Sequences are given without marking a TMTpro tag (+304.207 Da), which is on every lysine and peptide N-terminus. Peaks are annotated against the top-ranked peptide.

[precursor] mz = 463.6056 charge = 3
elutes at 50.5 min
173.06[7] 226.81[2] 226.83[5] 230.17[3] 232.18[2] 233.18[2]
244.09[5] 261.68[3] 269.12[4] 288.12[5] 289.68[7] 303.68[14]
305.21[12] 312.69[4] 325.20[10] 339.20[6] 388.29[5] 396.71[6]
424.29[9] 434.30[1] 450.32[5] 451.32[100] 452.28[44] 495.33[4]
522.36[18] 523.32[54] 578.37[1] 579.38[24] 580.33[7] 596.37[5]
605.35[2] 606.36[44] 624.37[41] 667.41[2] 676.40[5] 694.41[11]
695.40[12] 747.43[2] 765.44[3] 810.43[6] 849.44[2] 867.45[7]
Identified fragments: y1 at 451.32 | y2 at 522.36 | y2(2+) at 261.68 | y3 at 579.38 | y4 at 694.41 | y5 at 765.44 | b1 at 452.28 | b2 at 523.32 | b3 at 624.37 | b4 at 695.40 | b5 at 810.43 | b6 at 867.45 | y1-17 at 434.30 | y4-18 at 676.40 | y5-18 at 747.43 | b3-18 at 606.36 | b6-18 at 849.44 | a1 at 424.29 | a2 at 495.33 | a3 at 596.37 | a4 at 667.41 | internal DG at 173.06 | internal ADG at 244.09 | internal TAD at 288.12 | whole tag at 305.21
Peptide candidates:
- FATADGAK: 99%
Molecular formula: C50[13C]14H103N11[15N]4O18 | Calculated mass: 1387.7957 Da | Organism: Bdellovibrio bacteriovorus | Stretches of unproven order: none

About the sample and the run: In terms of species, the sample is from Bdellovibrio bacteriovorus HD100. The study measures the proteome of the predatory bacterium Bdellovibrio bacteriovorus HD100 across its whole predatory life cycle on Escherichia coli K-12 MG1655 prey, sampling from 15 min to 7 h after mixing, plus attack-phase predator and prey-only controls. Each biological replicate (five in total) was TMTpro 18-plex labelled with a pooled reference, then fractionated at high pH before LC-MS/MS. The proteins underwent trypsin digestion. Data acquired on Orbitrap Fusion Lumos.